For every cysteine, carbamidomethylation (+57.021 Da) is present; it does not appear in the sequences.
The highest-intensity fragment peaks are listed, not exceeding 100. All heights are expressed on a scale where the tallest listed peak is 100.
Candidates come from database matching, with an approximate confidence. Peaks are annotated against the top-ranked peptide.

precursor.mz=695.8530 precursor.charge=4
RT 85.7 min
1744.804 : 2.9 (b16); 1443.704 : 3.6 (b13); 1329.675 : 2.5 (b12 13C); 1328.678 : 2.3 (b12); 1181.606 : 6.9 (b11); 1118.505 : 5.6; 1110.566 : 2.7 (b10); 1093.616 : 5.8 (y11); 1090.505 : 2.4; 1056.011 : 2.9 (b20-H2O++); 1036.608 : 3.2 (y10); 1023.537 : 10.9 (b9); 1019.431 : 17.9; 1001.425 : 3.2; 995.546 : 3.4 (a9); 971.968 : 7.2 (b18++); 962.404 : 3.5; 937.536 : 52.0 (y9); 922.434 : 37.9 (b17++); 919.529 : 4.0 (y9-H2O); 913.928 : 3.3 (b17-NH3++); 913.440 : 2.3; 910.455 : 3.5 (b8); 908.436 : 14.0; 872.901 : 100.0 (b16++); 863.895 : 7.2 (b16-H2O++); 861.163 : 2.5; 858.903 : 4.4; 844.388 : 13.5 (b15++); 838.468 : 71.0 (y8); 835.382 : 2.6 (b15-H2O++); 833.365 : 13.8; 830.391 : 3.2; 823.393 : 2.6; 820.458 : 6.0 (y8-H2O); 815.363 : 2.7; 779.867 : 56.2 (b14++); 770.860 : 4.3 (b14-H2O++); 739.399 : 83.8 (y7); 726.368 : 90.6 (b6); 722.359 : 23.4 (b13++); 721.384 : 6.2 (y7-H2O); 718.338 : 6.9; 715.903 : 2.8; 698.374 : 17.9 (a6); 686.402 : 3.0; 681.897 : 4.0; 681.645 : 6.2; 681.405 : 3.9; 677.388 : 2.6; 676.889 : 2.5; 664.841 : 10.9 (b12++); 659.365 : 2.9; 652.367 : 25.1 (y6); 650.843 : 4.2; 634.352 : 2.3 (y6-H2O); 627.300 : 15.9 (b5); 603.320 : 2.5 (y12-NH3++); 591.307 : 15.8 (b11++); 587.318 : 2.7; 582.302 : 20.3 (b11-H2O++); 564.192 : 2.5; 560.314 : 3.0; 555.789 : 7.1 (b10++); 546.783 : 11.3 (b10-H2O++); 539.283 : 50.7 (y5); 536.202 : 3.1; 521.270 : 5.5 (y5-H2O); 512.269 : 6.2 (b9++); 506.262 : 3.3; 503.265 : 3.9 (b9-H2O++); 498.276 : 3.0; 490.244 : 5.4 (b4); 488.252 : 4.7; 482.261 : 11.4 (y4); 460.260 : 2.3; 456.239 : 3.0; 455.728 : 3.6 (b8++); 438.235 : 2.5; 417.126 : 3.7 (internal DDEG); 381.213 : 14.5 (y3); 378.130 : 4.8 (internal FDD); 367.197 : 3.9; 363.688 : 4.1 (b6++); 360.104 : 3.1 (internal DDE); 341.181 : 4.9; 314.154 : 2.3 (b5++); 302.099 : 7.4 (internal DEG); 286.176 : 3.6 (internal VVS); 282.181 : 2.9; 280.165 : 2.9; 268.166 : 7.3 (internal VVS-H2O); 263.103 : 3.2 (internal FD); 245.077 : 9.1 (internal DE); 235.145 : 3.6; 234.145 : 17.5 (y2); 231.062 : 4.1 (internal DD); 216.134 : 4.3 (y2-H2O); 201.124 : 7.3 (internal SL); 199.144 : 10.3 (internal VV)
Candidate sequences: {"FRGEHVPSLSAFDDEGVVVSLGTFSK": "firm, 99%"}
Chemical formula: C125H190N32O40
Calculated monoisotopic mass: 2779.3817 Da
Error: +0.4 ppm
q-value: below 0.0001
From protein: Aminotransferase, class I and II family protein (MXAN_0212, Q1DFS9)
Organism: Myxococcus xanthus

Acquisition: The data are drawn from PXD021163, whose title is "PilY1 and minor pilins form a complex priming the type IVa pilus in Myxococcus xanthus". The sample was obtained from Myxococcus xanthus DK 1622. The sample: strain: DK1622 derivative. Enzymatic digestion was performed using trypsin. Run on Q Exactive.